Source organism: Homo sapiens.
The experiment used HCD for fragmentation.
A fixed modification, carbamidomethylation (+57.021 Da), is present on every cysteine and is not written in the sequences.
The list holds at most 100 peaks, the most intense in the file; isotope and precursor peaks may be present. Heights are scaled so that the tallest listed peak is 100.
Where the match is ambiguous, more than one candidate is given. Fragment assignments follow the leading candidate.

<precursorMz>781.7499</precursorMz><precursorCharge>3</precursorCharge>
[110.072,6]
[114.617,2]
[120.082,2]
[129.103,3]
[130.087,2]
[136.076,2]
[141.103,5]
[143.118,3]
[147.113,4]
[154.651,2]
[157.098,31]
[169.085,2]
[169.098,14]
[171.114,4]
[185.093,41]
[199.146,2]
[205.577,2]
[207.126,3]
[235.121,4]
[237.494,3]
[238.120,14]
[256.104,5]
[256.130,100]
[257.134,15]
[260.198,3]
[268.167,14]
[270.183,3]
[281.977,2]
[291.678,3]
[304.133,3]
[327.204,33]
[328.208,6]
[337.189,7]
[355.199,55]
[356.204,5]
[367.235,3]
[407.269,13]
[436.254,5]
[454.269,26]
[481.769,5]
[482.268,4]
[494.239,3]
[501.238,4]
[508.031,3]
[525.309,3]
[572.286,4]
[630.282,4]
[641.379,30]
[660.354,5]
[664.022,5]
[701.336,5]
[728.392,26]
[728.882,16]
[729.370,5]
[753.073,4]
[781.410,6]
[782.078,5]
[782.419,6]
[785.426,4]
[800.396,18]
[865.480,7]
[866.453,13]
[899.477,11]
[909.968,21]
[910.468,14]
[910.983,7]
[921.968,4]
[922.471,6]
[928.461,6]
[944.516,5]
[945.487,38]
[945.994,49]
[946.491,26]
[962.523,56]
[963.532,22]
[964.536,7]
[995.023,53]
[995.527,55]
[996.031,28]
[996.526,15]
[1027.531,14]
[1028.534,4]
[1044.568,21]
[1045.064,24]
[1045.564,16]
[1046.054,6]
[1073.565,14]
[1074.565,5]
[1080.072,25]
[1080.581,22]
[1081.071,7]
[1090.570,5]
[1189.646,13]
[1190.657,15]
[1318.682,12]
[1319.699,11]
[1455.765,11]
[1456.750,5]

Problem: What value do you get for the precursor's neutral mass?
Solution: Applying (m/z − 1.00728) × 3 yields 2342.228 Da.

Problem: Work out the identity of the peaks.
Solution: y(1) +K 147.113, y(2) +L 260.198, y(3) +F 407.269, y(5) +PH 641.379, y(7) +HS 865.480, y(8) +P 962.523, y(8)²⁺ 481.769, y(9) +Q 1090.570, y(10) +V 1189.646, y(11) +E 1318.682, y(12) +H 1455.765, y(12)²⁺ 728.392, y(14)²⁺ +YL 866.453, y(15)²⁺ +S 909.968, y(16)²⁺ +A 945.487, y(17)²⁺ +V 995.023, y(18)²⁺ +V 1044.568, y(19)²⁺ +A 1080.072, b(2) +SP 185.093, b(3) +A 256.130, b(4) +V 355.199, b(5) +V 454.269, b(6) +A 525.309, y(1)-H2O 129.103, y(1)-NH3 130.087, y(8)-H2O 944.516, y(9)-NH3 1073.565, b(3)-H2O 238.120, b(4)-H2O 337.189, b(5)-H2O 436.254, a(2) 157.098, a(4) 327.204, PA-CO internal 141.103, AV-CO internal 143.118, PA internal 169.098, AV internal 171.114, VV internal 199.146, PH-CO internal 207.126, PH internal 235.121, PAV internal 268.167, AVV internal 270.183, PAVV internal 367.235, HEVQ internal 494.239, imm(H) 110.072, imm(F) 120.082, imm(Y) 136.076, b(3) M+1 257.134, a(4) M+1 328.208, b(4) M+1 356.204, y(8)²⁺ M+1 482.268, y(15)²⁺ M+1 910.468, y(16)²⁺ M+1 945.994, y(16)²⁺ M+2 946.491, y(8) M+1 963.532, y(8) M+2 964.536, y(17)²⁺ M+1 995.527, y(17)²⁺ M+2 996.031, y(17)²⁺ M+3 996.526, y(18)²⁺ M+1 1045.064, y(18)²⁺ M+2 1045.564, y(9)-NH3 M+1 1074.565, y(19)²⁺ M+1 1080.581, y(10) M+1 1190.657

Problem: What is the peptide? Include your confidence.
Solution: SPAVVASYLHEVQPHSPHFLK
Estimated probability: 0.99

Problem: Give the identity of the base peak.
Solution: m/z 256.130, ion b(3), the first 3 residues (SPA), charge 1+.